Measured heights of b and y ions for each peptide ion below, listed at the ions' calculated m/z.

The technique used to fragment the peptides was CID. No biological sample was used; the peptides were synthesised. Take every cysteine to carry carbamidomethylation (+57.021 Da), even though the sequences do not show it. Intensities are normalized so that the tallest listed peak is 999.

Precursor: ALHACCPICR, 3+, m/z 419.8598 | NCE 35
168.0784 4 y2²⁺
175.1190 38 y1
185.1284 13 b2
197.1159 3 b4²⁺
273.1469 380 y4²⁺
277.1312 41 b5²⁺
322.1874 49 b3
335.1496 300 y2
353.1622 94 y5²⁺
357.1465 822 b6²⁺
393.2245 45 b4
405.6729 219 b7²⁺
433.1775 12 y6²⁺
448.2337 380 y3
462.2149 94 b8²⁺
468.6960 10 y7²⁺
537.2255 44 y8²⁺
542.2303 12 b9²⁺
545.2864 999 y4
553.2551 94 b5
705.3171 19 y5
713.2858 200 b6
810.3386 3 b7
923.4226 1 b8

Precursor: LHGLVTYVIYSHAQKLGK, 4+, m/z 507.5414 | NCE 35
147.1128 2 y1
159.1128 6 y3²⁺
204.1343 9 y2
211.1315 9 b4²⁺
223.1603 7 y4²⁺
251.1503 27 b2
260.6657 15 b5²⁺
261.1608 15 y7³⁺
287.1896 3 y5²⁺
290.1715 9 y8³⁺
308.1717 6 b3
311.1896 43 b6²⁺
317.2183 13 y3
322.7081 8 y6²⁺
344.5259 14 y9³⁺
382.2206 200 y10³⁺
391.2376 53 y7²⁺
392.7213 147 b7²⁺
415.2434 253 y11³⁺
434.7536 136 y8²⁺
442.2554 195 b8²⁺
445.3133 19 y4
469.5979 196 y12³⁺
485.5979 66 b13³⁺
498.7975 324 b9²⁺
503.2804 1 y13³⁺
516.2853 417 y9²⁺
520.3242 63 b5
528.2841 3 b14³⁺
536.3032 15 y14³⁺
572.8273 999 y10²⁺
573.3719 617 y5
580.3292 9 b10²⁺
593.0051 73 y16³⁺
608.6771 11 b16³⁺
621.3719 139 b6
622.3615 475 y11²⁺
623.8452 61 b11²⁺
627.6842 22 b17³⁺
638.6914 43 y17³⁺
644.4090 31 y6
692.3746 8 b12²⁺
703.8932 255 y12²⁺
754.4170 46 y13²⁺
781.4679 8 y7
784.4352 223 b7
803.9512 8 y14²⁺
860.4932 2 y15²⁺
868.4999 7 y8
883.5036 82 b8
912.5120 1 b16²⁺
957.5334 1 y17²⁺
996.5877 4 b9
1031.5632 1 y9

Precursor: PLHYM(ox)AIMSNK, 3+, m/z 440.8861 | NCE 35
147.1128 18 y1
211.1441 8 b2
240.1178 38 y4²⁺
256.1368 25 b4²⁺
261.1557 29 y2
296.6598 29 y5²⁺
329.6545 233 b5²⁺
332.1783 22 y6²⁺
348.1878 285 y3
348.2030 285 b3
365.1731 345 b6²⁺
405.6960 45 y7²⁺
421.7151 210 b7²⁺
479.2282 999 y4
487.2277 197 y8²⁺
487.2354 197 b8²⁺
511.2664 47 b4
530.7513 31 b9²⁺
555.7571 84 y9²⁺
592.3123 159 y5
612.2992 93 y10²⁺
658.3018 50 b5
663.3494 202 y6
729.3389 317 b6
810.3848 12 y7
842.4229 88 b7
973.4482 18 y8
973.4634 18 b8
1060.4955 4 b9